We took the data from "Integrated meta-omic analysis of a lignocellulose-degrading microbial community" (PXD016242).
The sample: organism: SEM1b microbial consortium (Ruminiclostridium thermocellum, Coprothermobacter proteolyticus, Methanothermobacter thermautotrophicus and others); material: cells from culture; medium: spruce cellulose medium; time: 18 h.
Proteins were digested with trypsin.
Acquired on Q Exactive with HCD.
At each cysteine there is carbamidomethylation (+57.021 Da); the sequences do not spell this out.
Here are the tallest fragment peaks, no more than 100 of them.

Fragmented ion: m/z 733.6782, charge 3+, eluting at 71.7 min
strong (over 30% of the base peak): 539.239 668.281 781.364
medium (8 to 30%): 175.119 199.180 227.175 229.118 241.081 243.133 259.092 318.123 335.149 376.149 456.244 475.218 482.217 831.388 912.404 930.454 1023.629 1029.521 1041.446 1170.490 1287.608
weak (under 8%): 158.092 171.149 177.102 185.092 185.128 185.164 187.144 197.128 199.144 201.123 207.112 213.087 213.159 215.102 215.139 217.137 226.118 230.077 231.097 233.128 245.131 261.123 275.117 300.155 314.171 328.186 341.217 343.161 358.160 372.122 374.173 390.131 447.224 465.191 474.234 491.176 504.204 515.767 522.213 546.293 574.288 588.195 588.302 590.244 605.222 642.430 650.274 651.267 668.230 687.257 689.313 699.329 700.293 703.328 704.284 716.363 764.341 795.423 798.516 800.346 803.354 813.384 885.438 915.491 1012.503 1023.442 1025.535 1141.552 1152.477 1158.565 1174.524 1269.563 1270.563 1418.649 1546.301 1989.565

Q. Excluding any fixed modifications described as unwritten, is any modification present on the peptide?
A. Nope.

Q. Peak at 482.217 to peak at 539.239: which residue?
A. That is a gap of 57.022, so it matches glycine (G) (residue mass 57.021).

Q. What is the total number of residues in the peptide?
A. 18 residues.

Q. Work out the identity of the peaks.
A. y1-17 at 158.092, int. VV-28 at 171.149, y1 at 175.119, int. DP-28 at 185.092, int. VV at 199.144, a2 at 199.180, int. VE-28 at 201.123, int. DP at 213.087, int. DV at 215.102, int. LE-28 at 215.139, int. ML-28 at 217.137, b2 at 227.175, int. VE at 229.118, int. ND at 230.077, int. EE-28 at 231.097, int. PY-28 at 233.128, int. EE-18 at 241.081, int. LE at 243.133, int. ML at 245.131, int. EE at 259.092, int. PY at 261.123, int. LEG at 300.155, int. DVV at 314.171, y2-17 at 318.123, int. VVE at 328.186, y2 at 335.149, b3 at 341.217, int. IND at 343.161, int. VEE at 358.160, int. EEM-18 at 372.122, int. EML at 374.173, int. DPY at 376.149, int. EEM at 390.131, int. LEGF at 447.224, b4 at 456.244, y3-17 at 465.191, int. PYDV at 475.218, y3 at 482.217, int. DPYD at 491.176, y4-17 at 522.213, y4 at 539.239, int. PYDVV at 574.288, y5-18 at 650.274, y5 at 668.281, b6-17 at 699.329, int. PYDVVE at 703.328, b6 at 716.363, y6-17 at 764.341, y6 at 781.364, b7-18 at 813.384, b7 at 831.388, y7 at 912.404, b8 at 930.454, b9-17 at 1012.503, y8-18 at 1023.442, b9 at 1029.521, y8 at 1041.446, y9-18 at 1152.477, b10 at 1158.565, y9 at 1170.490, y10 at 1269.563, y10 isotope at 1270.563, b11 at 1287.608, b12 at 1418.649

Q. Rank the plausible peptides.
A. LINDPYDVVEEMLEGFCR [99%]

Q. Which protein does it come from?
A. PTS-dependent dihydroxyacetone kinase,dihydroxyacetone-binding subunit DhaK (dhaK, F4LS04, Tepidanaerobacter acetatoxydans), residues 4 to 21.

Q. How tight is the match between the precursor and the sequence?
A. By calculation the m/z is 733.6747, which means an error of +4.7 ppm.

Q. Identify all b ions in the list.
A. b2, b3, b4, b6, b7, b8, b9, b10, b11 and b12.

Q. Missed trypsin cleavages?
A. The peptide contains none.